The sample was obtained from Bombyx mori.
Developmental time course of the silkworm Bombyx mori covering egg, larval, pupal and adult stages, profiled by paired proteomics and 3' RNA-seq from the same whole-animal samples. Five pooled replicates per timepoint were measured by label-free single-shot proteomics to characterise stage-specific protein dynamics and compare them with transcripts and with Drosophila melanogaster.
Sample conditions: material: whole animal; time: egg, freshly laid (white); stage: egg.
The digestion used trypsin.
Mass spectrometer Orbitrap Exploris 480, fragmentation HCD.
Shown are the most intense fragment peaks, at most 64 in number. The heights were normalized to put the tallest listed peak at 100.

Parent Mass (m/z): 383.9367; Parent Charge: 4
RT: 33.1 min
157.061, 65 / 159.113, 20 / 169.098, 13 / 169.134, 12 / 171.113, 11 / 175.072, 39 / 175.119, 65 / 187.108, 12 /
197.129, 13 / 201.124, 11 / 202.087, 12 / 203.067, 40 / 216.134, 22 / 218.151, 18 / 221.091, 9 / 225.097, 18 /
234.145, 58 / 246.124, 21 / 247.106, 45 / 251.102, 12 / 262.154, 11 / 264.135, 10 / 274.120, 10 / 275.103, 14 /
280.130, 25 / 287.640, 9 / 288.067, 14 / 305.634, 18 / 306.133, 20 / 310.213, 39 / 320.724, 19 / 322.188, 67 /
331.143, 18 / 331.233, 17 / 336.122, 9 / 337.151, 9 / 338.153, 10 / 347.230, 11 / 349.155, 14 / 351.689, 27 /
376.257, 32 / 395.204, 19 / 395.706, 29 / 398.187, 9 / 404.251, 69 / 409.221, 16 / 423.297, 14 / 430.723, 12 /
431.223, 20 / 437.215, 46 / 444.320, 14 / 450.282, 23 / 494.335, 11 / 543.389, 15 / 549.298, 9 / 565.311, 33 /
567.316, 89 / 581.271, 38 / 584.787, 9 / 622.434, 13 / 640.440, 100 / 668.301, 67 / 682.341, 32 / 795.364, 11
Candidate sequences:
- (-17.03)-QYGQNVASHDFRK (prob. 90%)
Mods: cyclisation to pyroglutamate on the N-terminus | Elemental formula: C67H97N21O21 | Calculated monoisotopic mass: 1531.7168 Da | Matched intensity: 11% | Species: Bombyx mori | Precursor neutral mass: 1531.718 Da | Order not fixed by the main ion series: Q1-Y2, G3-V6, F11-K13
Marked peaks:
157.061, 65 [none] / 159.113, 20 [none] / 169.098, 13 [none] / 169.134, 12 [none] / 171.113, 11 [none] / 175.072, 39 [none] / 175.119, 65 [none] / 187.108, 12 [none] /
197.129, 13 [none] / 201.124, 11 [none] / 202.087, 12 [none] / 203.067, 40 [none] / 216.134, 22 [none] / 218.151, 18 [none] / 221.091, 9 [none] / 225.097, 18 [none] /
234.145, 58 [none] / 246.124, 21 [none] / 247.106, 45 [a2] / 251.102, 12 [none] / 262.154, 11 [none] / 264.135, 10 [none] / 274.120, 10 [none] / 275.103, 14 [b2] /
280.130, 25 [none] / 287.640, 9 [none] / 288.067, 14 [none] / 305.634, 18 [none] / 306.133, 20 [none] / 310.213, 39 [none] / 320.724, 19 [none] / 322.188, 67 [none] /
331.143, 18 [none] / 331.233, 17 [none] / 336.122, 9 [none] / 337.151, 9 [none] / 338.153, 10 [none] / 347.230, 11 [none] / 349.155, 14 [none] / 351.689, 27 [y5^2] /
376.257, 32 [none] / 395.204, 19 [y6^2] / 395.706, 29 [none] / 398.187, 9 [none] / 404.251, 69 [none] / 409.221, 16 [none] / 423.297, 14 [none] / 430.723, 12 [y7^2] /
431.223, 20 [none] / 437.215, 46 [none] / 444.320, 14 [none] / 450.282, 23 [y3] / 494.335, 11 [none] / 543.389, 15 [none] / 549.298, 9 [none] / 565.311, 33 [y4] /
567.316, 89 [none] / 581.271, 38 [none] / 584.787, 9 [none] / 622.434, 13 [none] / 640.440, 100 [none] / 668.301, 67 [none] / 682.341, 32 [none] / 795.364, 11 [none]
Probably co-isolated: KPVLIAK (2+, m/z 384.77): 218.151 (y2), 331.233 (y3), 444.320 (y4), 543.389 (y5), 622.434 (b6), 640.440 (y6)